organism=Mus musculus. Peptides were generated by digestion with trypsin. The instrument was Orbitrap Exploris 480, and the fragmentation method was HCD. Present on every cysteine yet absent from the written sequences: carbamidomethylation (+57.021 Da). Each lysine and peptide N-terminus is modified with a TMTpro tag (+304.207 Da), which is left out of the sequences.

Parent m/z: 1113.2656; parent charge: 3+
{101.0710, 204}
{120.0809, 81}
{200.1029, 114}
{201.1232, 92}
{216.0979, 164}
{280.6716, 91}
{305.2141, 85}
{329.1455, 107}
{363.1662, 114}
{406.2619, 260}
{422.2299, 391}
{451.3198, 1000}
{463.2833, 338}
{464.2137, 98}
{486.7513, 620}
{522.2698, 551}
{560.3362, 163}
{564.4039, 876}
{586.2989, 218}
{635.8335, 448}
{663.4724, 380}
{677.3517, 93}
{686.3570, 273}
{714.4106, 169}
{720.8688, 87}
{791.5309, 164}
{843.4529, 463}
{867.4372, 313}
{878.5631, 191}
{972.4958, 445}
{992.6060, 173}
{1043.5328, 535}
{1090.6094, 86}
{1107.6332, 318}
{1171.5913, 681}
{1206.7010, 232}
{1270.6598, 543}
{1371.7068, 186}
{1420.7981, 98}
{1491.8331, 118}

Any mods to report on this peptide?
No modifications to list.

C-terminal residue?
Lysine (K)

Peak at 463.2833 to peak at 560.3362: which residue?
The spacing of 97.0529 matches proline (P), whose residue mass is 97.0528.

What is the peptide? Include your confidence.
TGPPGEEAQVTSQFIADVVDNSQVIK
Confidence in the match: almost certain, 99%

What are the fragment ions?
451.3198 y1, 564.4039 y2, 1171.5913 b9, 1270.6598 b10, 1043.5328 b8, 843.4529 b6, 972.4958 b7, 663.4724 y3, 463.2833 b2, 1107.6332 y7, 406.2619 b1, 1206.7010 y8, 101.0710 Q immonium, 878.5631 y5, 1371.7068 b11, 992.6060 y6, 714.4106 b5, 791.5309 y4, 216.0979 internal SQ, 560.3362 b3, 1491.8331 y11, 200.1029 internal AQ, 363.1662 internal SQF, 329.1455 internal EAQ, 1420.7981 y10, 464.2137 internal TSQF, 201.1232 internal VT, 1090.6094 y7-NH3, 305.2141 tag ion, 120.0809 F immonium

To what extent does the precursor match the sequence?
Error in ppm: +1.5 (calculated m/z 1113.2639).

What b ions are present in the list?
b1, b2, b3, b5, b6, b7, b8, b9, b10 and b11.

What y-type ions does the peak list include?
y1, y2, y3, y4, y5, y6, y7, y8, y10 and y11.